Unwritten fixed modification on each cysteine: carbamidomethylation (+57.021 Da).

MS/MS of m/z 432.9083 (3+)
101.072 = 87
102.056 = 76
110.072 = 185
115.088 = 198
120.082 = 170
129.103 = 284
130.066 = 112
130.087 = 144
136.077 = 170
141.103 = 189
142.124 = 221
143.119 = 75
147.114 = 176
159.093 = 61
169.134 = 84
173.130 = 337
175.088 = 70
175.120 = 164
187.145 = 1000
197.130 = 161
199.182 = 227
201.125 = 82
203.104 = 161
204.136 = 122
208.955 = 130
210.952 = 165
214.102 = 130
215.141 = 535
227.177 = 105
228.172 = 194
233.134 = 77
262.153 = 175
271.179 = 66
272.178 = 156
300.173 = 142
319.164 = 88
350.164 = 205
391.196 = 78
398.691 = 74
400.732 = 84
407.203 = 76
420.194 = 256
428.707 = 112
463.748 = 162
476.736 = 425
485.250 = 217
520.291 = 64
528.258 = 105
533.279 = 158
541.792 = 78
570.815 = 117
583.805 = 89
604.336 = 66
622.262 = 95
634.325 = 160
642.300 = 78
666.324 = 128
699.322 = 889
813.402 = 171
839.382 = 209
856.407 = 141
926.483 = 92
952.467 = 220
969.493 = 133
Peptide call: ITILR[+0.9840]GNHESR
Assignment confidence: 98%
Formula: C54H93N19O18; Monoisotopic mass: 1295.6946 Da; Explained intensity: 54%; Order taken from the database: I1-T2
Peak assignments: 102.056 (imm(E)) | 110.072 (imm(H)) | 175.120 (y1) | 187.145 (a2) | 197.130 (b2-18) | 199.182 (int IL-28) | 215.141 (b2) | 227.177 (int IL) | 262.153 (y2) | 271.179 (int LR[+0.9840]) | 350.164 (y6^2+) | 391.196 (y3) | 420.194 (y7-17^2+) | 428.707 (y7^2+) | 476.736 (y8-17^2+) | 485.250 (y8^2+) | 528.258 (y4) | 533.279 (y9-17^2+) | 541.792 (y9^2+) | 583.805 (y10-17^2+) | 642.300 (y5) | 699.322 (y6) | 839.382 (y7-17) | 856.407 (y7) | 952.467 (y8-17) | 969.493 (y8)

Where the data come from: organism=Homo sapiens. Sample details: material: saliva; clinical group: healthy; fraction: 2. The digest was prepared with trypsin. Fragmentation mode: HCD.